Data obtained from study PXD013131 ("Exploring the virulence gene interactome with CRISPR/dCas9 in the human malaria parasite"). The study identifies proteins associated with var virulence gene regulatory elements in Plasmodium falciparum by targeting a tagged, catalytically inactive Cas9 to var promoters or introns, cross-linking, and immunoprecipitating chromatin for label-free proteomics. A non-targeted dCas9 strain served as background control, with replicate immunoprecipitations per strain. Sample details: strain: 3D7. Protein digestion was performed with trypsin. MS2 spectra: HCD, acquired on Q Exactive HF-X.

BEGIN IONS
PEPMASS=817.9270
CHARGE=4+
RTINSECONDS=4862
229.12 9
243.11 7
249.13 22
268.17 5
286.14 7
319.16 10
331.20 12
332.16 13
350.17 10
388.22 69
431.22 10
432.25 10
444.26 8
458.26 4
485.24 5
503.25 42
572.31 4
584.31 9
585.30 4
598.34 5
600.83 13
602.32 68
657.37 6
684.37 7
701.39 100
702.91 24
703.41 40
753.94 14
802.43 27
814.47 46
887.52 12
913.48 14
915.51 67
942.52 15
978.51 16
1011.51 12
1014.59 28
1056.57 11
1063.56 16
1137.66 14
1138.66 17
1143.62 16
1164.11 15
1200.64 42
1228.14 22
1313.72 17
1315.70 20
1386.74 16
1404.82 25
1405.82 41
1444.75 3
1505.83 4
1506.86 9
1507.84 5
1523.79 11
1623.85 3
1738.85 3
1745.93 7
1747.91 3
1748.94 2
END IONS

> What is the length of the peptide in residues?
31 residues.

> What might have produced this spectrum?
VINDRFGIVEGLMTTVHASTANQLVVDGPSK
Estimated confidence: 0.99

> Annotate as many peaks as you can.
229.12,internal VE
243.11,internal NQ
286.14,internal VEG
331.20,y3
388.22,y4
458.26,b8^2
485.24,y5-H2O
503.25,y5
572.31,b10^2
584.31,y6-H2O
598.34,b5
600.83,b11^2
602.32,y6
657.37,b12^2
684.37,y7-NH3
701.39,y7
802.43,b7
814.47,y8
887.52,a8
915.51,b8
942.52,y9
978.51,y19^2
1014.59,b9
1056.57,y10
1063.56,y21^2
1143.62,b10
1164.11,b22^2
1200.64,b11
1228.14,b23^2
1313.72,b12
1315.70,y13
1386.74,y14
1444.75,b13
1523.79,y15
1745.93,b16

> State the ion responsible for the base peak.
The ion at m/z 701.39 is y7, corresponding to the last 7 residues (VVDGPSK), charge 1+.

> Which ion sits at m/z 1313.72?
The ion b12 gives the peak at m/z 1313.72; it corresponds to the first 12 residues (VINDRFGIVEGL), charge 1+.

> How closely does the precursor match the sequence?
Calculation gives m/z 817.9303, hence an error of -4.1 ppm.

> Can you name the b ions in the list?
b5, b7, b8, b9, b10, b11, b12, b13, b16, b22 and b23.